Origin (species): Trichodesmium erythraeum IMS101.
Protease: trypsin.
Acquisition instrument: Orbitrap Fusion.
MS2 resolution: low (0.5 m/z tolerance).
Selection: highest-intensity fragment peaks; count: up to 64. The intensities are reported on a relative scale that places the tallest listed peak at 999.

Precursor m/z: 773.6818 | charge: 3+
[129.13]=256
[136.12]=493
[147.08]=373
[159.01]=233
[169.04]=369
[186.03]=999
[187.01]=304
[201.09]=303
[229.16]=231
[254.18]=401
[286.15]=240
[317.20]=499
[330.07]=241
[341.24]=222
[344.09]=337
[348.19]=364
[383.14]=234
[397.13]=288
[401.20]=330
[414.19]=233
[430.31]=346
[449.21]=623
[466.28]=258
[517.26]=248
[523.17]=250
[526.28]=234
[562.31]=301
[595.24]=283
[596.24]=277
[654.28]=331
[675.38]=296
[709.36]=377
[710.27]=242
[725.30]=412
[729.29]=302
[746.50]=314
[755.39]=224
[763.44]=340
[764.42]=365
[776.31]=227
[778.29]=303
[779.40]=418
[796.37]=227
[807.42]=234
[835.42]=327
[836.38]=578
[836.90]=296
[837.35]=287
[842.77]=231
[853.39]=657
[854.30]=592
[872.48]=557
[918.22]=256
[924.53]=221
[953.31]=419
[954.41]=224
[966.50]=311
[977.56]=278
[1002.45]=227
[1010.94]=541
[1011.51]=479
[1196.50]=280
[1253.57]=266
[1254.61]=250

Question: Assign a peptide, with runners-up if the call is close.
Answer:
* C(cam)TTC(cam)MAEVIGDDLGSFITNSK | 0.99

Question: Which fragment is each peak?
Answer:
y8 853.39
y4 449.21
b8 953.31
b6 725.30
y6 709.36
y1 147.08
y3 348.19
b5 654.28
y9 966.50
y5 562.31
y11 1196.50
b18-H2O++ 977.56
y12 1253.57
y1-H2O 129.13
y12 isotope 1254.61
b4 523.17
y3-H2O 330.07
y7 796.37
b8 isotope 954.41

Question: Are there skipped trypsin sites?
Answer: The peptide contains none.

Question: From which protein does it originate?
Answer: Nitrogenase molybdenum-iron protein beta chain (nifK, O84930), residues 149 to 169.